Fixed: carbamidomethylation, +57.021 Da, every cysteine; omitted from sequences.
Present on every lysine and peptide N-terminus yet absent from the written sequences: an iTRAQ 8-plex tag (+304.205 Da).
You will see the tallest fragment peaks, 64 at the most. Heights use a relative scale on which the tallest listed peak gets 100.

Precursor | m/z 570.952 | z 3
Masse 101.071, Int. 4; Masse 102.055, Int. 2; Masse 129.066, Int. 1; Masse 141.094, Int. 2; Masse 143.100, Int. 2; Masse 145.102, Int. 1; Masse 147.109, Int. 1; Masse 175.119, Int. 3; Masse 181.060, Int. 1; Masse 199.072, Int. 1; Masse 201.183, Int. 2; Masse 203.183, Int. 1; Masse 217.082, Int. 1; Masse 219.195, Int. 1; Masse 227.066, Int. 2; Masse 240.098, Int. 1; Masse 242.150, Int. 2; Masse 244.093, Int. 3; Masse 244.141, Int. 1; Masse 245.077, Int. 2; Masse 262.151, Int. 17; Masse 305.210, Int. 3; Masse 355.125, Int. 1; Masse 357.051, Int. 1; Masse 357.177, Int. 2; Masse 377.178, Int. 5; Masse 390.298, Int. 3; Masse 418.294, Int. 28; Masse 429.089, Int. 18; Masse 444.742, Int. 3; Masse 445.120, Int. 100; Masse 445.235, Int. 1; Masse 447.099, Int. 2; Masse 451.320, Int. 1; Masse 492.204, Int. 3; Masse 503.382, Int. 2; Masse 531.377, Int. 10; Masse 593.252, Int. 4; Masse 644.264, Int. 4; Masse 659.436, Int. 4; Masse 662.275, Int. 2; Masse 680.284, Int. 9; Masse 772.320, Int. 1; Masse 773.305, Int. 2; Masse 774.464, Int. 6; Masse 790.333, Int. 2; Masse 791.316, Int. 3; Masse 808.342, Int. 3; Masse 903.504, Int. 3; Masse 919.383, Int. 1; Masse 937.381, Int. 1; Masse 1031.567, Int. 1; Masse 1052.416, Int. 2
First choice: LLQDEQSTDDSR (99%)
Mods: only the fixed ones | Formula: C62[13C]7H115N20[15N]O29 | Monoisotopic mass: 1709.8375 Da | Matched intensity: 43% | Backbone bonds with an ion: 11 of 11
Fragment annotation:
418.294 → b1+
262.151 → y2+
531.377 → b2+
680.284 → y6+
774.464 → b4+
377.178 → y3+
101.071 → immonium Q
593.252 → y5+
659.436 → b3+
175.119 → y1+
305.210 → tag ion
390.298 → a1+
492.204 → y4+
808.342 → y7+
903.504 → b5+
791.316 → y7-NH3+
102.055 → immonium E
790.333 → y7-H2O+
357.177 → internal-LQD
1052.416 → y9+
662.275 → y6-H2O+
503.382 → a2+
244.141 → y2-H2O+
1031.567 → b6+
919.383 → y8-H2O+
937.381 → y8+

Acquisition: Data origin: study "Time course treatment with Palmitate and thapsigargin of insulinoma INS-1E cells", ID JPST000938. The sample was obtained from Rattus rattus. Protein digestion was performed with trypsin. The mass spectrometer used was LTQ Orbitrap Velos, with HCD as the fragmentation method.